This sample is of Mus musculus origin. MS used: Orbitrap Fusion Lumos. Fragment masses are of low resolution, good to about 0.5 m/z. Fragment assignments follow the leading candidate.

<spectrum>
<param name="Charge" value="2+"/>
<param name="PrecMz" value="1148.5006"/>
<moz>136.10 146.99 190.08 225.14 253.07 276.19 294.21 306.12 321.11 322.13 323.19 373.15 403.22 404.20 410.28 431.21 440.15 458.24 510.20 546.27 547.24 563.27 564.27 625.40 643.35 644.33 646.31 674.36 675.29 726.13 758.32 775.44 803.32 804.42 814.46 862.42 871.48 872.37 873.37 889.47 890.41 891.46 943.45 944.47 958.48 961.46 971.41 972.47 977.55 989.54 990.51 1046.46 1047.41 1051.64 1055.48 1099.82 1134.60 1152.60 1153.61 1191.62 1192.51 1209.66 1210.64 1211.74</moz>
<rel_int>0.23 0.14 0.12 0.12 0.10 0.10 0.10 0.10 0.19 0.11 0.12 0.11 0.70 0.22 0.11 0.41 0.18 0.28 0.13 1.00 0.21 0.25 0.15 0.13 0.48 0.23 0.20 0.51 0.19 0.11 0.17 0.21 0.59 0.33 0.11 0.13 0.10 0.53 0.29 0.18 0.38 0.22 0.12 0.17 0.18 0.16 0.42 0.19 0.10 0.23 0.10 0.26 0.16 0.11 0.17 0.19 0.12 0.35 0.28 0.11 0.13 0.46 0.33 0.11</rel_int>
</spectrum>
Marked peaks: y3 +SSK 321.11 | y4 +H 458.24 | y6 +GQ 643.35 | y7 +D 758.32 | y8 +L 871.48 | y9 +S 958.48 | y10 +P 1055.48 | y11 +P 1152.60 | y12 +G 1209.66 | b2 +[Gln->pyro-Glu]-QL 225.14 | y11-H2O 1134.60 | y12-H2O 1191.62 | b3-H3PO4 294.21 | b4-H3PO4 431.21 | b5-H3PO4 546.27 | b6-H3PO4 674.36 | b7-H3PO4 803.32 | b8-H3PO4 890.41 | b8-NH3 971.41 | b9-H3PO4 989.54 | b10-H3PO4 1046.46 | parent-H3PO4++ 1099.82 | b5-H3PO4 iso1 547.24 | b6-H3PO4 iso1 675.29 | b7-H3PO4 iso1 804.42 | b8-H3PO4 iso1 891.46 | b8-NH3 iso1 972.47 | b9-H3PO4 iso1 990.51 | b10-H3PO4 iso1 1047.41 | y11 iso1 1153.61 | y12 iso1 1210.64
Plausible peptides:
1) [Gln->pyro-Glu]-QLS[Phospho]HDQESVGPPSLDGQHSSK | weak, 55%
2) [Gln->pyro-Glu]-QLSHDQES[Phospho]VGPPSLDGQHSSK | weak, 45%
Same sequence; the site is what is uncertain.
Protein match: Rho GTPase-activating protein 21 (Arhgap21, Q6DFV3) | Position in protein: 849-869 | Taxon: Mus musculus | Observed mass: 2294.987 Da